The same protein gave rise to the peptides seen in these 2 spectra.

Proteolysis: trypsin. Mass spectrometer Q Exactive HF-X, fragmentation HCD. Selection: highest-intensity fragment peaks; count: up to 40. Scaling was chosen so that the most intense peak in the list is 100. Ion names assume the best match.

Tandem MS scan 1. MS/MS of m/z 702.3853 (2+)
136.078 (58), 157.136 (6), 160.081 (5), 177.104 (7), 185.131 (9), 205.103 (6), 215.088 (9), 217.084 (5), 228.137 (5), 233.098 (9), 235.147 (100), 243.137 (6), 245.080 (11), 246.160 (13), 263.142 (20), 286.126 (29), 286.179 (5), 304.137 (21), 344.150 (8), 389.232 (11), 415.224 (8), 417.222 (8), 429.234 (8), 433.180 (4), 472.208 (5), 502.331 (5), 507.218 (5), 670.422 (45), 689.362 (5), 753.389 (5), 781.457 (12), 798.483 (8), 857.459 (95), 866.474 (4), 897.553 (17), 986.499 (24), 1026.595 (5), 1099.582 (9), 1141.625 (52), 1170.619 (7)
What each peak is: 502.331 = y(4); 670.422 = y(6); 798.483 = y(7); 897.553 = y(8); 1026.595 = y(9); 1141.625 = y(10); 263.142 = b(2); 507.218 = b(4); 781.457 = y(7)-NH3; 235.147 = a(2); 157.136 = AL-CO internal; 185.131 = AL internal; 217.084 = N(+0.98)E-CO internal; 228.137 = VQ internal; 243.137 = IE internal; 245.080 = N(+0.98)E internal; 344.150 = VN(+0.98)E internal; 472.208 = N(+0.98)EVQ internal; 136.078 = Imm-Y
Peptide call: YVN(+0.98)EVQPALIEK (confidence 0.99)

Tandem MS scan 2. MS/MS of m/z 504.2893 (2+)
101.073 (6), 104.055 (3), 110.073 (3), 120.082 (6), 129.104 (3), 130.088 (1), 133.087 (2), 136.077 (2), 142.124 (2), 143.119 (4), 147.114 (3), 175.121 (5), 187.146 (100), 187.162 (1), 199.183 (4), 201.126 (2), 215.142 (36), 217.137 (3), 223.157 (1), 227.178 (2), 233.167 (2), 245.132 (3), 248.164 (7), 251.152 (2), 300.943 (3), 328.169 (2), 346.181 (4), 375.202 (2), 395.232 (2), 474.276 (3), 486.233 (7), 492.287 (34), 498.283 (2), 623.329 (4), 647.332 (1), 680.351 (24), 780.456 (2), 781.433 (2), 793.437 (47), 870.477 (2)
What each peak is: 147.114 = y(1); 248.164 = y(2); 395.232 = y(3); 492.287 = y(4); 623.329 = y(5); 680.351 = y(6); 793.437 = y(7); 215.142 = b(2); 129.104 = y(1)-H2O; 130.088 = y(1)-NH3; 474.276 = y(4)-H2O; 498.283 = b(5)-H2O; 187.146 = a(2); 199.183 = LL-CO internal; 217.137 = PF-CO internal; 227.178 = LL internal; 245.132 = PF internal; 328.169 = PFT-H2O internal; 346.181 = PFT internal; 104.055 = Imm-M; 120.082 = Imm-F
Peptide call: TLLGMPFTK (confidence 0.99)

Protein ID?
Large ribosomal subunit protein uL5 (rplE, A0AB35G0G1, Leuconostoc gelidum).

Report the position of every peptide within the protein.
YVNEVQPALIEK (9-20), TLLGMPFTK (172-180).

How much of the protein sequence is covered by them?
21 of 180 residues, which is 12%.